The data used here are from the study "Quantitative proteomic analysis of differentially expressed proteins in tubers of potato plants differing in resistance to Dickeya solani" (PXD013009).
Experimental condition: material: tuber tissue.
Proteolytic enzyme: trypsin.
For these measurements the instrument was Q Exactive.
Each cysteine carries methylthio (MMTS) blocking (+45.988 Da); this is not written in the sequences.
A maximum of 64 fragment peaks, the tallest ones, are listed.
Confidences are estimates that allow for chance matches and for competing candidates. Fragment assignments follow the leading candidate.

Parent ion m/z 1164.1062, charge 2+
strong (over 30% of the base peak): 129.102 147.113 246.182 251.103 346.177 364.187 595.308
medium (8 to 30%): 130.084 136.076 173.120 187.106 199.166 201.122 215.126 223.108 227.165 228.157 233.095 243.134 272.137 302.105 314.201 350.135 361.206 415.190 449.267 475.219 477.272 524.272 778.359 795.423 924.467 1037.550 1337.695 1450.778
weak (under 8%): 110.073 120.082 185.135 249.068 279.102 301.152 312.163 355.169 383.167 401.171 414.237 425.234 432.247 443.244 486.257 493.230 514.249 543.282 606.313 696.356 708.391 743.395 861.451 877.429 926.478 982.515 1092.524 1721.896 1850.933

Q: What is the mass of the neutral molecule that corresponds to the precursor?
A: 2326.198 Da [(m/z − 1.00728) × 2].

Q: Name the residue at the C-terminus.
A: Residue: lysine (K).

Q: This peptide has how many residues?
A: Length: 21 residues.

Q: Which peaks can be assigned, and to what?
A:
- y1, 147.113
- y2, 246.182
- y3, 361.206
- y4, 524.272
- y5, 595.308
- y6, 708.391
- y7, 795.423
- y8, 924.467
- y9, 1037.550
- y12, 1337.695
- y13, 1450.778
- y16, 1721.896
- y16^2, 861.451
- y17, 1850.933
- y18^2, 982.515
- b2, 251.103
- b3, 364.187
- b4, 477.272
- b5, 606.313
- b7, 778.359
- b8, 877.429
- y1-H2O, 129.102
- y1-NH3, 130.084
- b2-H2O, 233.095
- b3-H2O, 346.177
- a2, 223.108
- internal SL, 201.122
- internal IE, 243.134
- internal GDK, 301.152
- internal AYD, 350.135
- internal LGDK, 414.237
- internal DKLE, 486.257
- immonium Y, 136.076

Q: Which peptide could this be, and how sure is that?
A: YSLIEGDVLGDKLESIAYDVK
ID confidence: 99%